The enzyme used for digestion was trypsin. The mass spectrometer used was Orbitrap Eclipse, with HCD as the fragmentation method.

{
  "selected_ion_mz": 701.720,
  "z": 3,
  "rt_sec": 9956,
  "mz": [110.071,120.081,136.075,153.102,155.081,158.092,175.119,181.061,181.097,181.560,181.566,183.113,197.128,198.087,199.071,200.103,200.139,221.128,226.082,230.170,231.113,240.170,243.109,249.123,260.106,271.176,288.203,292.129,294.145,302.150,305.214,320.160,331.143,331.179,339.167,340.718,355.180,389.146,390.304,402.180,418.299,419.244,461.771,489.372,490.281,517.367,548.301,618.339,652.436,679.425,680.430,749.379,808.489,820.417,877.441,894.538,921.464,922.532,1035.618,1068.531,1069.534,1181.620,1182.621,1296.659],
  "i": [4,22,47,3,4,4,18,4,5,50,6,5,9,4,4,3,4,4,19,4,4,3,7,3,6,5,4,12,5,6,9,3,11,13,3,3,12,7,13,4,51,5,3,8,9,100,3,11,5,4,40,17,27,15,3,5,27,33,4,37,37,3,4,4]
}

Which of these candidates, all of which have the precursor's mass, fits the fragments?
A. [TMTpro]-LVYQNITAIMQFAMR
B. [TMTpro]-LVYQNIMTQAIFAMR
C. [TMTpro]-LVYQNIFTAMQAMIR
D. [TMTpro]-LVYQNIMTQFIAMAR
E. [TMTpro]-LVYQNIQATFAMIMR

It is C, [TMTpro]-LVYQNIFTAMQAMIR. For the b and y ions, the match counts are 9 for A, 9 for B, 16 for C, 9 for D and 10 for E.

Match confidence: 0.99
Annotation:
120.081 → Imm-F
136.075 → Imm-Y
158.092 → y1-NH3
175.119 → y1
200.103 → int QA
221.128 → int FT-CO
231.113 → int FT-H2O
243.109 → int QN
249.123 → int FT
260.106 → int MQ
271.176 → y2-NH3
288.203 → y2
292.129 → int YQ
302.150 → int FTA-H2O
305.214 → cleaved tag
320.160 → int FTA
331.143 → int AMQ
390.304 → a1
402.180 → int AMQA
418.299 → b1
419.244 → y3
489.372 → a2
490.281 → y4
517.367 → b2
618.339 → y5
652.436 → a3
680.430 → b3
749.379 → y6
808.489 → b4
820.417 → y7
894.538 → a5
921.464 → y8
922.532 → b5
1035.618 → b6
1068.531 → y9
1069.534 → y9 13C
1181.620 → y10
1182.621 → y10 13C